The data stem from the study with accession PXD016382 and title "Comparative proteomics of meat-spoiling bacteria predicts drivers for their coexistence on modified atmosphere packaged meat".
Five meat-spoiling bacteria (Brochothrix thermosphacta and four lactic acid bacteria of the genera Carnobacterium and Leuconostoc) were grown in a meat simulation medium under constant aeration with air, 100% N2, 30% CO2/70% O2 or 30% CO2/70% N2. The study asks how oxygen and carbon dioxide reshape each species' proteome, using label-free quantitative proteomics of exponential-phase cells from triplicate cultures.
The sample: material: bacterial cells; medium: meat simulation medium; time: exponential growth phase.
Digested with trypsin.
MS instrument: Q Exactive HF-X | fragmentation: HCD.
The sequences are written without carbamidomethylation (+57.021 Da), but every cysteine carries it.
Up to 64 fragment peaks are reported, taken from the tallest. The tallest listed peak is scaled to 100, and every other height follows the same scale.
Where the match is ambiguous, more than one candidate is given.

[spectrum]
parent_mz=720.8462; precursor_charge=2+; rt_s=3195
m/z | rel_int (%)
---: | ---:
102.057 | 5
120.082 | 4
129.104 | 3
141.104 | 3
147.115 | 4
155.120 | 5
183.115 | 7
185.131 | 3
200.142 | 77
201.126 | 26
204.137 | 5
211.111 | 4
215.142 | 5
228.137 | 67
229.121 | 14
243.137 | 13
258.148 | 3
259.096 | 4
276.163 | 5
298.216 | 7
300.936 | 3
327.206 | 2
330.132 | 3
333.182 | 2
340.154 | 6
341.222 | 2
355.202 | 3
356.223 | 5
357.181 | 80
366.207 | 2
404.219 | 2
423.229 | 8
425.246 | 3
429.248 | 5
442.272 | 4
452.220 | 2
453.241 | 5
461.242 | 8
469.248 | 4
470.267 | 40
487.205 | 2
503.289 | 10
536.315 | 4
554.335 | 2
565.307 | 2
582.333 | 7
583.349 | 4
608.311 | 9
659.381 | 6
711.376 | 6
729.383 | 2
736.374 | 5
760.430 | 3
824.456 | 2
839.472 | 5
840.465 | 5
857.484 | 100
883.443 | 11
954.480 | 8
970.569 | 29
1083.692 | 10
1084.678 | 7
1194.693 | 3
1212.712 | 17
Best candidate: DLEEAFQFGAEGK
Match probability: 0.99
Modified residues: none
Cleavages seen: 10 of 12
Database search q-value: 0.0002
Protein match: Alcohol dehydrogenase (adhP, A0A2R7ZZ46)
Protein positions: 292-304
Taxon: Carnobacterium divergens
Residues the ladder does not order: D1-L2
Labelled peaks: 102.057 E immonium | 120.082 F immonium | 129.104 y1-H2O | 147.115 y1 | 201.126 a2 | 204.137 y2 | 211.111 b2-H2O | 229.121 b2 | 333.182 y3 | 340.154 b3-H2O | 404.219 y4 | 461.242 y5 | 487.205 b4 | 608.311 y6 | 736.374 y7 | 883.443 y8 | 954.480 y9
Apparently also in the isolation window: NIEIIPTGVNLEK, 2+, precursor 720.42. Ions: 228.137 b2 | 357.181 b3 | 470.267 b4 | 503.289 y4 | 583.349 b5 | 659.381 y6 | 760.430 y7 | 857.484 y8 | 970.569 y9